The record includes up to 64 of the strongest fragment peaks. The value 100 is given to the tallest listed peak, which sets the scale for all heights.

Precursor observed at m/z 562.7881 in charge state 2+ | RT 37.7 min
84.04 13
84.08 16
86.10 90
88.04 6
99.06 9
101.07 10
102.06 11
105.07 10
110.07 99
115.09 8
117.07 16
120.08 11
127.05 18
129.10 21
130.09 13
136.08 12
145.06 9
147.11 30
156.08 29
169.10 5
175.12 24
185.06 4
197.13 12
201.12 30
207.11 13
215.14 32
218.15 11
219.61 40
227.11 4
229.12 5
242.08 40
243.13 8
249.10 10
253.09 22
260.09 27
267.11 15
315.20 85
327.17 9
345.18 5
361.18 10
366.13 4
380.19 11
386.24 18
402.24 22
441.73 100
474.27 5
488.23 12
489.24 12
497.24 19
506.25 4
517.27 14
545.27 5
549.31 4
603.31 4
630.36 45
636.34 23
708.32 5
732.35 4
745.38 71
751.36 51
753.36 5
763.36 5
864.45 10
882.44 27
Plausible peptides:
* LEHDLDNLR	99%
Precursor error: -0.5 ppm
Cleavages seen: 7 of 8
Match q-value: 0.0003
Cleavage: one end was not made by the enzyme
Stretches of unproven order: N7-L8
Peak annotations: {"y1": 175.12, "y3": 402.24, "y4": 517.27, "y5": 630.36, "y6": 745.38, "y7": 882.44, "y7^2+": 441.73, "y8^2+": 506.25, "b2": 243.13, "b3": 380.19, "y8-18^2+": 497.24, "a2": 215.14, "internal DL-28": 201.12, "internal DL": 229.12, "internal EH-18": 249.10, "internal HD": 253.09, "internal EH": 267.11, "Imm-E-18": 84.04, "Imm-L/I": 86.10, "Imm-D": 88.04, "Imm-E": 102.06, "Imm-H": 110.07}

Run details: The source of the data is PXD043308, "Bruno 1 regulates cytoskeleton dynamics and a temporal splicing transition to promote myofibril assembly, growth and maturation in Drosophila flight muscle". Organism(s): Drosophila melanogaster. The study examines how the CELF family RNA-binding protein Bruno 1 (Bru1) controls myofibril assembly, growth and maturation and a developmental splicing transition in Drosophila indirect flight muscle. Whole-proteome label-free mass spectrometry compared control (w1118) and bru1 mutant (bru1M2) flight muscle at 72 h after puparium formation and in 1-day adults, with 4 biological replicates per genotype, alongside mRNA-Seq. Sample details: material: flight muscle. Proteolytic enzyme: trypsin. MS2 spectra: HCD, acquired on Q Exactive HF.